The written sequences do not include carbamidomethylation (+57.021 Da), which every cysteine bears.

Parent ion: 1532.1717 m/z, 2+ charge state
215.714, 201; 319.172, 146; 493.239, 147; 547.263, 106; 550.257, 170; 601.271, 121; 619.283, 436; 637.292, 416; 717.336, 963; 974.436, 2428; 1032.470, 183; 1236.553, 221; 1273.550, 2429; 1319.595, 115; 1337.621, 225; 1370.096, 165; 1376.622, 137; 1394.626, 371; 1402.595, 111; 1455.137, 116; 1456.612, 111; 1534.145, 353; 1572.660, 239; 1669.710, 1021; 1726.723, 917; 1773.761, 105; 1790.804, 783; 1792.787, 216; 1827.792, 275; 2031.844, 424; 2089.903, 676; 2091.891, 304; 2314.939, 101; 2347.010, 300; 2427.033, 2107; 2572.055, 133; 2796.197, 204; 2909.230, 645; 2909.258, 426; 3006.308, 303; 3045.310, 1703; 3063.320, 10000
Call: GPP[+15.9949]GPAGSP[+15.9949]GPQGFTGPP[+15.9949]GEP[+15.9949]GEP[+15.9949]GSP[+15.9949]GPMGSR 70%
Precursor neutral mass: 3062.329 Da
Explained peaks: 319.172 is y3 | 493.239 is b6 | 547.263 is y5 | 550.257 is b7 | 619.283 is b8-H2O | 637.292 is b8 | 717.336 is y7 | 974.436 is y10 | 1032.470 is b12 | 1236.553 is b14 | 1273.550 is y13 | 1319.595 is b15-H2O | 1337.621 is b15 | 1370.096 is y29(2+) | 1376.622 is b16-H2O | 1394.626 is b16 | 1402.595 is y14 | 1455.137 is y31(2+) | 1572.660 is y16 | 1669.710 is y17 | 1726.723 is y18 | 1773.761 is b20-NH3 | 1790.804 is b20 | 1827.792 is y19 | 2031.844 is y21 | 2089.903 is b23 | 2347.010 is b26 | 2427.033 is y25 | 2796.197 is y30 | 2909.258 is y31 | 3006.308 is y32 | 3063.320 is p

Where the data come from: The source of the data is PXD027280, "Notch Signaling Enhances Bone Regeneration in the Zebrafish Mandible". Source organism: Danio rerio. Conditions of this sample: material: regenerating mandible tissue. The proteins were cleaved with trypsin. The data come from Q Exactive HF. Where isotope peaks gave a fragment's charge, it was converted to its singly charged m/z.